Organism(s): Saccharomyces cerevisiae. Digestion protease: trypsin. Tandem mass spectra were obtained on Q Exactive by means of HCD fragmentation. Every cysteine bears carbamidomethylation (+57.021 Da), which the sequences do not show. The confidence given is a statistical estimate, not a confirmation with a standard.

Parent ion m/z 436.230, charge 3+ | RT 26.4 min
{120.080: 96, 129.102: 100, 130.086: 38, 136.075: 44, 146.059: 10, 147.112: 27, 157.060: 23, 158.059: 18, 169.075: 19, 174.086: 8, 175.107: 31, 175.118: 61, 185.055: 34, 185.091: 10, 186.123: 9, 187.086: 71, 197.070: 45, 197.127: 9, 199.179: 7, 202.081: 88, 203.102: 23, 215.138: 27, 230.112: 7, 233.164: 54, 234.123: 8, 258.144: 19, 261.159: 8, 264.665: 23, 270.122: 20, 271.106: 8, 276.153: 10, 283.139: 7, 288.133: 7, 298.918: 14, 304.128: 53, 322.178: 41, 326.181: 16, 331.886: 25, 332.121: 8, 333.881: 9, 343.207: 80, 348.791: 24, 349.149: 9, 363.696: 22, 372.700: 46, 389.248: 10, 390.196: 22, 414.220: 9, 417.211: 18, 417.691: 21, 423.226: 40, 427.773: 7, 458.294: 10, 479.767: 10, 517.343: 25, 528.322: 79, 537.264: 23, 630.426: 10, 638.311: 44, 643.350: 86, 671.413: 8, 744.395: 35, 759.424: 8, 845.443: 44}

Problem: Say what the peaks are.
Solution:
120.080 imm(F)
174.086 a2
175.107 internal TT-CO
175.118 y1
185.055 b2-NH3
185.091 internal TT-H2O
186.123 internal GK
197.127 internal LT-H2O
202.081 b2
203.102 internal TT
215.138 internal LT
233.164 internal FL-CO
261.159 internal FL
264.665 y5^2+
322.178 y6^2+
326.181 y3-NH3
332.121 b3-NH3
343.207 y3
349.149 b3
363.696 y7-H2O^2+
372.700 y7^2+
414.220 y8-H2O^2+
423.226 y8^2+
479.767 y9^2+
528.322 y5
643.350 y6
744.395 y7
845.443 y8

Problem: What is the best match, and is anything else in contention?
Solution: SNFLTTN[Deamidated]GKPAR
Match confidence: 0.99

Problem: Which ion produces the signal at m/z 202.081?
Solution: The annotation at m/z 202.081 is b2, which stands for the first 2 residues (SN), charge 1+.

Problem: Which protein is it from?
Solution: Alpha-1,2-mannosyltransferase MNN2 (MNN2, P38069), residues 515 to 526.

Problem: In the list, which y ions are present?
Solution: y1, y3, y5, y6, y7, y8 and y9.